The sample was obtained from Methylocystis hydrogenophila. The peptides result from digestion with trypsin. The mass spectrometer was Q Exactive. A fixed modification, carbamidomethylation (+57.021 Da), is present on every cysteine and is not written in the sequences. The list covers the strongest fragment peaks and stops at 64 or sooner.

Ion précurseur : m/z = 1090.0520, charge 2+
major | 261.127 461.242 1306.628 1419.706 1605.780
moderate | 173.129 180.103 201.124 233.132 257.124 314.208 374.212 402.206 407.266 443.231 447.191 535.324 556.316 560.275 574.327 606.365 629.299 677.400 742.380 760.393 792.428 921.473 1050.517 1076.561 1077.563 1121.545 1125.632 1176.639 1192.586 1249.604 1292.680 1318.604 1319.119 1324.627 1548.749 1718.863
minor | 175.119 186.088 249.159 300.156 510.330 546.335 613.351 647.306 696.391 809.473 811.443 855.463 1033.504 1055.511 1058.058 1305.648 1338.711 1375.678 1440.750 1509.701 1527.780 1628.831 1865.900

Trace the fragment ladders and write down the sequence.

Given a precursor m/z of 1090.0520 and a charge of 2+, the neutral mass equals 2178.089 Da.

y series, read from the C-terminus, starting from water plus a proton (19.018):
y ion 407.266: +388.248 = a stretch of undetermined residues
y ion 535.324: +128.058 = Q
y ion 606.365: +71.041 = A
y ion 677.400: +71.035 = A
y ion 792.428: +115.028 = D
y ion 921.473: +129.045 = E
y ion 1050.517: +129.044 = E
y ion 1121.545: +71.028 = A
y ion 1192.586: +71.041 = A
y ion 1249.604: +57.018 = G
y ion 1306.628: +57.024 = G
y ion 1419.706: +113.078 = L/I
y ion 1548.749: +129.043 = E
y ion 1605.780: +57.031 = G
y ion 1718.863: +113.083 = L/I
y ion 1865.900: +147.037 = M(+15.99)
Step from the last y ion to MH+: 313.20 = a stretch of undetermined residues

b series from the N-terminal end, starting value H+ (1.007):
b2 201.124: +200.117 = maybe L/I + S, or T + V; order not shown
b3 314.208: +113.084 = L/I
b4 461.242: +147.034 = M(+15.99)
b5 574.327: +113.085 = L/I
b ion 760.393: +186.066 = maybe W, or A + D, or E + G; order not shown

So far the sequence reads <gap 200.117>LM[Oxidation]LGELGGAAEEDAAQ<gap 388.248>, with masses in place of the unread parts. L stands for leucine or isoleucine, which have the same mass.

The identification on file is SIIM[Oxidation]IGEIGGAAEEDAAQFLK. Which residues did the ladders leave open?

The gap of 200.117 is SI, calculated 200.116.
The gap of 388.248 is FLK, calculated 388.247.
Peptide mass: 2178.088 Da (calculated).

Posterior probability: 99%
Fragment assignments:
173.129: a2
186.088: GGA internal
201.124: b2
233.132: IM[Oxidation]-CO internal
257.124: GGAA internal
261.127: IM[Oxidation] internal
300.156: IGE internal
314.208: b3
374.212: IIM[Oxidation] internal
407.266: y3
443.231: b4-H2O
447.191: M[Oxidation]IGE internal
461.242: b4
510.330: b5-CH4SO
535.324: y4
546.335: a5
556.316: b5-H2O
574.327: b5
606.365: y5
677.400: y6
696.391: b7-CH4SO
742.380: b7-H2O
760.393: b7
792.428: y7
809.473: b8-CH4SO
855.463: b8-H2O
921.473: y8
1050.517: y9
1058.058: precursor-CH4SO^2
1121.545: y10
1192.586: y11
1249.604: y12
1306.628: y13
1419.706: y14
1548.749: y15
1605.780: y16
1718.863: y17
1865.900: y18